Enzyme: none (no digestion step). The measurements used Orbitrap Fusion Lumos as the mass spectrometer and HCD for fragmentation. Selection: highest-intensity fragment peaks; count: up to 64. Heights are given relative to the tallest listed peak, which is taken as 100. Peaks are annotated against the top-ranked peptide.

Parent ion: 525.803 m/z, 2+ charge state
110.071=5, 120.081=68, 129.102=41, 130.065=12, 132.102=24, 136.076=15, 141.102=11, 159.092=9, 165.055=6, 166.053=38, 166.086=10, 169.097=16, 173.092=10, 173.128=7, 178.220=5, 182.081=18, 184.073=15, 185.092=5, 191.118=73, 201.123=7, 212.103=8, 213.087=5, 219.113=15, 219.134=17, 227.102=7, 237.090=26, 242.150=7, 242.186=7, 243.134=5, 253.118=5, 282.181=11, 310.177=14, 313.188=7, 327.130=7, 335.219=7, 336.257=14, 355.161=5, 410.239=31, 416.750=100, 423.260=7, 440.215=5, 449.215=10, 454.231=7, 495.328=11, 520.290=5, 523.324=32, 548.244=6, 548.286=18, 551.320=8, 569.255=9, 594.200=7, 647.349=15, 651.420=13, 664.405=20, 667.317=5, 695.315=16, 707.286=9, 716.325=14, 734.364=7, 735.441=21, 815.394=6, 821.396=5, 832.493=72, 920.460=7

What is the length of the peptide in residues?
It contains 9 residues.

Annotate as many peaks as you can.
imm. F 120.081; imm. Y 136.076; int PA-CO 141.102; int PA 169.097; y1 182.081; a2 191.118; b2 219.113; int LQ 242.150; int LK 242.186; int PAL 282.181; y2 310.177; int ALQ 313.188; int PALQ 410.239; y7^2 416.750; y3 423.260; int PALQL 523.324; y4 551.320; int PALQLK 651.420; y5 664.405; y6 735.441; y7 832.493

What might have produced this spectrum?
AFPALQLKY
How sure: very high, 99%

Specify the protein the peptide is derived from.
Leucine-rich repeats and immunoglobulin-like domains protein 3 (LRIG3, Q6UXM1), residues 163 to 171.

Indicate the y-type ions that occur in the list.
y1, y2, y3, y4, y5, y6 and y7.